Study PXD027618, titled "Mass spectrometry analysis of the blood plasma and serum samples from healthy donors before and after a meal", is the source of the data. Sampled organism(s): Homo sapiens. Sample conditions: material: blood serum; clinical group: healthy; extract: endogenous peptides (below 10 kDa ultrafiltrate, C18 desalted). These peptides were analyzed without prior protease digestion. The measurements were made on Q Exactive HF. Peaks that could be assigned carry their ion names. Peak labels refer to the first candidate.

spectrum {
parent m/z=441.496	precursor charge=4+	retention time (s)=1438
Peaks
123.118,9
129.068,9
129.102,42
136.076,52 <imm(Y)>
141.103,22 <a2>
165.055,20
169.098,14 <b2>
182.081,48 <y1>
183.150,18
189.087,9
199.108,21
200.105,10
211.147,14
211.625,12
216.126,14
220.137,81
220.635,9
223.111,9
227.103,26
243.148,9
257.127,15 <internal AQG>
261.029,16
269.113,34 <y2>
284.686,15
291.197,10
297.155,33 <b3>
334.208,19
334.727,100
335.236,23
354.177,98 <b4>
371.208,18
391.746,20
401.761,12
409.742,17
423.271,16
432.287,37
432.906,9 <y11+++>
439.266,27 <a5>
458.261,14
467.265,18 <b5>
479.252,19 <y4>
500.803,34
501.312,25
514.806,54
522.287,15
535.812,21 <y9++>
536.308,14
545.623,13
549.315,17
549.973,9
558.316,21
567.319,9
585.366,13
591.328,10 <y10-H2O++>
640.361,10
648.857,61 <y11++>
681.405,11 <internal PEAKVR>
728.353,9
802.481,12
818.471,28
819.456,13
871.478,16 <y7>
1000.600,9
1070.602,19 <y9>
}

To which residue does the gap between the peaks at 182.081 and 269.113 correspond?
For a gap of 87.032, the match is serine (S), with residue mass 87.032.

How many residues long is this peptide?
The peptide is 16 residues long.

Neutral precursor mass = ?
Applying (m/z − 1.00728) × 4 yields 1761.955 Da.

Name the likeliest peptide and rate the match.
1. PAQGIPEAKVRHPLSY (prob. 0.99)